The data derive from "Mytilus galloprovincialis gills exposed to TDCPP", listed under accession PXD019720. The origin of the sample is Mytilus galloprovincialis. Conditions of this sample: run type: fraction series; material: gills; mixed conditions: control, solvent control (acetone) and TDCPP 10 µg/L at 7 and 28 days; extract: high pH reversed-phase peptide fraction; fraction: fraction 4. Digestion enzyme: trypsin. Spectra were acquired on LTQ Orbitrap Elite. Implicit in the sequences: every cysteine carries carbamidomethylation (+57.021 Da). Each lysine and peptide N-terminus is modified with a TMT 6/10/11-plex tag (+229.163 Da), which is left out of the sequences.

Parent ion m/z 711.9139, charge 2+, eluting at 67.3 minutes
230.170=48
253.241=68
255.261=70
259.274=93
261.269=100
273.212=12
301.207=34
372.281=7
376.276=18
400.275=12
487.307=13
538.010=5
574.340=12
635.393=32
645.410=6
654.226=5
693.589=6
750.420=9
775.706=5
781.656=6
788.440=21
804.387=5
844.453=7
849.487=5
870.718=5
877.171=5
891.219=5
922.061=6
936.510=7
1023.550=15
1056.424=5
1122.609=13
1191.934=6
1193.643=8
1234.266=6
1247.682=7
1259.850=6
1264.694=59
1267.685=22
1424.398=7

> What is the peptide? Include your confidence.
AVSSVDGTTK (confident, 99%)

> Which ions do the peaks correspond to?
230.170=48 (whole tag)
253.241=68 (none)
255.261=70 (none)
259.274=93 (none)
261.269=100 (none)
273.212=12 (a1)
301.207=34 (b1)
372.281=7 (a2)
376.276=18 (y1)
400.275=12 (b2)
487.307=13 (b3)
538.010=5 (none)
574.340=12 (b4)
635.393=32 (y4)
645.410=6 (none)
654.226=5 (none)
693.589=6 (none)
750.420=9 (y5)
775.706=5 (none)
781.656=6 (none)
788.440=21 (b6)
804.387=5 (none)
844.453=7 (none)
849.487=5 (y6)
870.718=5 (none)
877.171=5 (none)
891.219=5 (none)
922.061=6 (none)
936.510=7 (none)
1023.550=15 (y8)
1056.424=5 (none)
1122.609=13 (y9)
1191.934=6 (none)
1193.643=8 (none)
1234.266=6 (none)
1247.682=7 (none)
1259.850=6 (none)
1264.694=59 (none)
1267.685=22 (none)
1424.398=7 (none)

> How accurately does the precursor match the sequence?
The calculated m/z is 711.9139, so the error is +0.1 ppm.

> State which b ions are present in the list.
b1, b2, b3, b4 and b6.

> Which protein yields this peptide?
Uncharacterized protein (MGAL_10B076996, A0A8B6H1Z0), residues 718 to 727.